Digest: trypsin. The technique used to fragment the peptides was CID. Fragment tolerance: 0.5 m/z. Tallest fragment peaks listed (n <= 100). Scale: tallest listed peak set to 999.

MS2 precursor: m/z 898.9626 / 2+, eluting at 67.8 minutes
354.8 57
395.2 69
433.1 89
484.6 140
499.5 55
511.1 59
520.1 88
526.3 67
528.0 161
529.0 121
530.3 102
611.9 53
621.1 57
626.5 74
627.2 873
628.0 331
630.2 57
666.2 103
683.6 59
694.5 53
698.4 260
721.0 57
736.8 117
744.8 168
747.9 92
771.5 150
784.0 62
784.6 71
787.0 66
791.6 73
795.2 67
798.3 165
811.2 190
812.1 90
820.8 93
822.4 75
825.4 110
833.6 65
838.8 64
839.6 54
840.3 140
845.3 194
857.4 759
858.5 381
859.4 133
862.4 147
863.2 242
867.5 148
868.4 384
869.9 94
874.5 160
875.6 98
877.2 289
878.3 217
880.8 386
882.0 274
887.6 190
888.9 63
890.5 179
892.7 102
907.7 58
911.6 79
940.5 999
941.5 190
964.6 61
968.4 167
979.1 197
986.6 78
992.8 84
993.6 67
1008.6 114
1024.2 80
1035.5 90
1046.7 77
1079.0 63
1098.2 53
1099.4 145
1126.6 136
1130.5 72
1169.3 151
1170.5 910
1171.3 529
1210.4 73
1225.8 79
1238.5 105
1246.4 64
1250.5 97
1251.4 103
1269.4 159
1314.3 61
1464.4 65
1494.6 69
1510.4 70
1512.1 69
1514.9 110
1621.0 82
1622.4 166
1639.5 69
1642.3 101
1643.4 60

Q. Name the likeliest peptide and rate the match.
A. [TMT6plex]-GPQDALEPMTPQQR
Probability: 99%

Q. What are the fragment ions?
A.
ion	m/z
y4-NH3	511.1
y4	528.0
b4	627.2
b5	698.4
b6	811.2
b6+i	812.1
y7-NH3	840.3
y7	857.4
y7+i	858.5
b7	940.5
b7+i	941.5
y8-H2O	968.4
y9	1099.4
y10	1170.5
y10+i	1171.3
b10-H2O	1251.4
b10	1269.4
b12	1494.6

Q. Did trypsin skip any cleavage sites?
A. No missed sites.